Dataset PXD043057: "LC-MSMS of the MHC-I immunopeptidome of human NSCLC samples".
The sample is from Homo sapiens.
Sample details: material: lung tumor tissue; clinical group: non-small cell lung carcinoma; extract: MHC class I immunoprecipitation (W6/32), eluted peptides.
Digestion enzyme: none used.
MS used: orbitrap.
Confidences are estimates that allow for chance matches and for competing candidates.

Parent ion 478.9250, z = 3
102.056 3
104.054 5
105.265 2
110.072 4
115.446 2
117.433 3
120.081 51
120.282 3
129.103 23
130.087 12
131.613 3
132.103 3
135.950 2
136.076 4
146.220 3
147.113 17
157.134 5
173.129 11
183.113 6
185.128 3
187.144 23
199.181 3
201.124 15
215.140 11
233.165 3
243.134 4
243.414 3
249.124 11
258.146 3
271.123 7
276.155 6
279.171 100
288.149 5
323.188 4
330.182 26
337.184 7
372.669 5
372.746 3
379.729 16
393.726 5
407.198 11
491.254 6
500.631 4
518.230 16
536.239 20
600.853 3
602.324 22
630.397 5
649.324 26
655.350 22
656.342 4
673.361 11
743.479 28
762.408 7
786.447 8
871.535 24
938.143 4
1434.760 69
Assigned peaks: 147.113 [y1 +K], 276.155 [y2 +E], 407.198 [y3 +M], 536.239 [y4 +E], 649.324 [y5 +I], 762.408 [y6 +L], 288.149 [b2 +MR], 602.324 [b4 +WK], 673.361 [b5 +A], 337.184 [b5²⁺], 786.447 [b6 +L], 393.726 [b6²⁺], 129.103 [y1-H2O], 130.087 [y1-NH3], 258.146 [y2-H2O], 518.230 [y4-H2O], 271.123 [b2-NH3], 655.350 [b5-H2O], 1434.760 [prec], 102.056 [immonium E], 104.054 [immonium M]
Sequence: MRWKALIEMEK [0.99]
Chemical formula: C64H107N17O16S2
Calculated monoisotopic mass: 1433.7523 Da
Error: +0.6 ppm
Backbone bonds with an ion: 8 of 10
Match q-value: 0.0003
Residues the ladder does not order: M1-R2, W3-K4